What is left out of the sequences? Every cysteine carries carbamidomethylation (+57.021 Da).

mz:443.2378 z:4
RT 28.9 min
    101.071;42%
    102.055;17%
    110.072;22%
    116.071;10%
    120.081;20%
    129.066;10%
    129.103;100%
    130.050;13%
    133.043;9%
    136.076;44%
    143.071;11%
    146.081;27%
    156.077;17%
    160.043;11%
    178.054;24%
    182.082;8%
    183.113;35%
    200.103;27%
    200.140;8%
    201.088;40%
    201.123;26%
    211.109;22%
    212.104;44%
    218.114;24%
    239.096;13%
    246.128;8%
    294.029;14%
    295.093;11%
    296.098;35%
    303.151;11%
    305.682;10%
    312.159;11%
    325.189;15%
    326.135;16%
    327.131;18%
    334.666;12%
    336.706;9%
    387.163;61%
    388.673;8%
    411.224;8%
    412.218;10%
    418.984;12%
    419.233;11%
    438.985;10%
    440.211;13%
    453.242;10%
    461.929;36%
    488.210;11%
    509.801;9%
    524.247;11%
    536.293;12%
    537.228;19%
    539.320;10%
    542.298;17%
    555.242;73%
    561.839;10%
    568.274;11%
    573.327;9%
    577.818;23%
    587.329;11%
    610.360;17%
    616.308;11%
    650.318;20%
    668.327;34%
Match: RDDTKCLASIAKKTY [99%]
Elemental formula: C75H128N22O25S | Calculated monoisotopic mass: 1768.9142 Da | Mass error: +4.5 ppm | Protein match: Serotransferrin (TF, Q29443) | Measured neutral mass: 1768.922 Da
Fragment annotation: immonium C(cam) = 133.043 | immonium Y = 136.076 | y1 = 182.082 | y5(2+) = 305.682 | b3 = 387.163 | b6(2+) = 388.673 | y3 = 411.224 | parent-NH3(4+) = 438.985 | y12(3+) = 461.929 | b4 = 488.210 | b9(2+) = 524.247 | y4 = 539.320 | y10(2+) = 577.818 | y5 = 610.360 | b5 = 616.308

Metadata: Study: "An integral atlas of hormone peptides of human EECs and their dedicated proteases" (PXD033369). Source species: Homo sapiens. Lysates: urea lysis, methanol/chloroform peptide extraction; supernatants acidified. Reduction/alkylation, Oasis HLB SPE. Nano-LC C18 (Poroshell 50 cm), 95 min gradient, Orbitrap Exploris 480 DDA, stepped HCD. Experimental condition: genotype: wild type. No enzymatic digestion preceded the measurement of these peptides. Tandem mass spectra were obtained on Orbitrap Exploris 480.